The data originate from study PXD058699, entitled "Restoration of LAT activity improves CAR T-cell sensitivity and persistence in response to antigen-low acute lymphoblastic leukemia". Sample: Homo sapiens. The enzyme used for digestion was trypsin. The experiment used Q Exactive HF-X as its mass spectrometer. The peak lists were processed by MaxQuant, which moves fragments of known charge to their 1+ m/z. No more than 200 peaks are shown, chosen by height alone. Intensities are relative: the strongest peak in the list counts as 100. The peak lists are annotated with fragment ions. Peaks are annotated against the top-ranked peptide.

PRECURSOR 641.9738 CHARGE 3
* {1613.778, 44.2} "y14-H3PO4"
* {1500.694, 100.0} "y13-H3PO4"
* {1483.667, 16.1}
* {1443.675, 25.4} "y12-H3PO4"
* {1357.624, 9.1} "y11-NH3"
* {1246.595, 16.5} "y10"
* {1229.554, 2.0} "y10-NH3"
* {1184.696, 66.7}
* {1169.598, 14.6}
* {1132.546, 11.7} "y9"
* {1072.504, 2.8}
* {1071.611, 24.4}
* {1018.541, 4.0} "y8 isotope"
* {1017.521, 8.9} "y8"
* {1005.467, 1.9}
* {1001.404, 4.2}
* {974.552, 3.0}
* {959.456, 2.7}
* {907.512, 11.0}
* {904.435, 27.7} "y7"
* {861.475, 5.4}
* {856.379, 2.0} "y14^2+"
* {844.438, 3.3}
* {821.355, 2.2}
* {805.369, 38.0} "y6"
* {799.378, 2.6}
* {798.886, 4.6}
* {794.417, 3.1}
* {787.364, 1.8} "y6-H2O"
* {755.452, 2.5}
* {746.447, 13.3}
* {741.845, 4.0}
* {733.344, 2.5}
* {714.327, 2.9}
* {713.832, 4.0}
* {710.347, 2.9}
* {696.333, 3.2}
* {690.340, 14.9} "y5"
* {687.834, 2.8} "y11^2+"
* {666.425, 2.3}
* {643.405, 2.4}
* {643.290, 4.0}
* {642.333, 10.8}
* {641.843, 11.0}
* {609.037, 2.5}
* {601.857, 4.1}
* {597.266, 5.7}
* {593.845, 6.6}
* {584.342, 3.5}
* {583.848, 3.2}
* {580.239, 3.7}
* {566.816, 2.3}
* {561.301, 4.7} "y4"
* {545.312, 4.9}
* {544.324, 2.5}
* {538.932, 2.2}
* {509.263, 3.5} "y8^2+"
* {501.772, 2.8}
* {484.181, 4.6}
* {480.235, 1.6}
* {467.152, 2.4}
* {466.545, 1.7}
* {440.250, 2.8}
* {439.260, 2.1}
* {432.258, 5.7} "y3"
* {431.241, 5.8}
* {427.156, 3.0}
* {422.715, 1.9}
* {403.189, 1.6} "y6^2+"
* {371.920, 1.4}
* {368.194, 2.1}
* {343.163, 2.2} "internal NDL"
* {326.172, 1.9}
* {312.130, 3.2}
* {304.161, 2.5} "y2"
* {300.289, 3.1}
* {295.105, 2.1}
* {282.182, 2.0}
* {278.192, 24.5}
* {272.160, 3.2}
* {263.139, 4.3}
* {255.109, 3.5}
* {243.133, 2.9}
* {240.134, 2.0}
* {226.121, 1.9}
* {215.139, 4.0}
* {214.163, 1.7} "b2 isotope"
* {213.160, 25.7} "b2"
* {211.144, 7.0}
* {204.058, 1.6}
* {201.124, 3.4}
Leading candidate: VLIGS[Phospho]QNDLVDEEKER, probability 99%
Modified residues: phosphorylation on S5
Theoretical neutral mass: 1922.8987 Da
Error: +0.5 ppm
Explained intensity: 49%
From protein: Protein THEMIS (THEMIS, Q8N1K5)
Organism: Homo sapiens
Observed mass: 1922.900 Da